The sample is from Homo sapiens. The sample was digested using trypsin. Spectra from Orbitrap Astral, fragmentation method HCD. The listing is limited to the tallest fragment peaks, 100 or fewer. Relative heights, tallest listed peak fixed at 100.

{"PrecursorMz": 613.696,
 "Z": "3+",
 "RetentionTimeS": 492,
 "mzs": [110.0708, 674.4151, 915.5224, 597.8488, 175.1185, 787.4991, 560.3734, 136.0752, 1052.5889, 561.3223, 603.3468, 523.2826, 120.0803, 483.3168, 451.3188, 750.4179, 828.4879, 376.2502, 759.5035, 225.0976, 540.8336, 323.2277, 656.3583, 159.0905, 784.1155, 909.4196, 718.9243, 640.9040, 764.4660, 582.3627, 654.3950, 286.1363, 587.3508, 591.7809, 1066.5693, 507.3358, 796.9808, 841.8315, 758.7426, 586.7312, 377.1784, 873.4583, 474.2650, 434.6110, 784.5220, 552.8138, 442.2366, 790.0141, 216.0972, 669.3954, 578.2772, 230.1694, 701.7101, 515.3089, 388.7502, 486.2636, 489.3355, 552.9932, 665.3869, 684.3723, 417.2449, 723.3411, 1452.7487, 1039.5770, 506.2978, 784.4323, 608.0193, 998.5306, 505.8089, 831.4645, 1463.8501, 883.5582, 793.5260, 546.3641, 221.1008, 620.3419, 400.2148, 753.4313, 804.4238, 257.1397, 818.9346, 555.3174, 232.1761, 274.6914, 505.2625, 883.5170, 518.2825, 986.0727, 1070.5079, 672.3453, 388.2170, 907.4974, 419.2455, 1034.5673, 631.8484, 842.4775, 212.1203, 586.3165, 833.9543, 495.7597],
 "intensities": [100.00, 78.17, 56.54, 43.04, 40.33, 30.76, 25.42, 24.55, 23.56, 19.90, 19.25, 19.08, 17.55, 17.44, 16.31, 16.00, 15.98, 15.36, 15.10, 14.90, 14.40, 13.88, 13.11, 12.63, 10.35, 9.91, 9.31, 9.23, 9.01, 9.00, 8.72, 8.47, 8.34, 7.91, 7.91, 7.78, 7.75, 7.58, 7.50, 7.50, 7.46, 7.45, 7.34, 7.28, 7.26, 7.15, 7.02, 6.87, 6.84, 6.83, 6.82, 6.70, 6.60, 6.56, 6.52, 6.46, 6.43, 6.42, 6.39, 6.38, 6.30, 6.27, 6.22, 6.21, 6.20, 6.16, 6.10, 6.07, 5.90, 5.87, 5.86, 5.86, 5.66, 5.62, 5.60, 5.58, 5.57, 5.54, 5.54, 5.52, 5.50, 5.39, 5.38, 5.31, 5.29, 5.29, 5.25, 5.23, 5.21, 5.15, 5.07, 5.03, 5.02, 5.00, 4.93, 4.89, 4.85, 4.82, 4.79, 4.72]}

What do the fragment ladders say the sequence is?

The precursor's neutral mass is 1838.066 Da, given m/z 613.696 and charge 3+.

y-ion ladder, read starting at the C-terminus, from H2O plus a proton (19.018):
y1 175.1185: +156.1007 = R
y3 417.2449: +242.1264 = possibly E + L/I
y4 474.2650: +57.0201 = G
y5 587.3508: +113.0858 = L/I
y7 828.4879: +241.1371 = possibly L/I + Q
y8 915.5224: +87.0345 = S
y9 1052.5889: +137.0665 = H
Spacing between the final y ion and MH+: 786.48 = residues left unassigned

b series read N-terminus first; origin at a proton (1.007):
b1 376.2502: +375.2429 = A with the terminal +304.21
b2 489.3355: +113.0853 = L/I
b3 560.3734: +71.0379 = A
b4 674.4151: +114.0417 = N
b5 787.4991: +113.0840 = L/I

Sequence with mass gaps: (tmtpro)-ALANLHS[241.1371 Da]LG[242.1264 Da]R. Any L could be I.

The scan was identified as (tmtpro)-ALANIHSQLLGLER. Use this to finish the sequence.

241.1371: QL, 241.143 by calculation
242.1264: LE, 242.127 by calculation
Its calculated mass is 1838.070 Da, and the precursor gives 1838.066.

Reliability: confident, 99%
What each peak is:
110.0708 → immonium H
175.1185 → y1+
216.0972 → int. SQ
225.0976 → int. HS
376.2502 → b1+
400.2148 → y3-NH3+
417.2449 → y3+
474.2650 → y4+
489.3355 → b2+
506.2978 → b7++
518.2825 → y9-NH3++
560.3734 → b3+
561.3223 → b8-H2O++
587.3508 → y5+
608.0193 → parent-NH3+++
631.8484 → y11-NH3++
674.4151 → b4+
759.5035 → a5+
787.4991 → b5+
828.4879 → y7+
915.5224 → y8+
1034.5673 → y9-H2O+
1052.5889 → y9+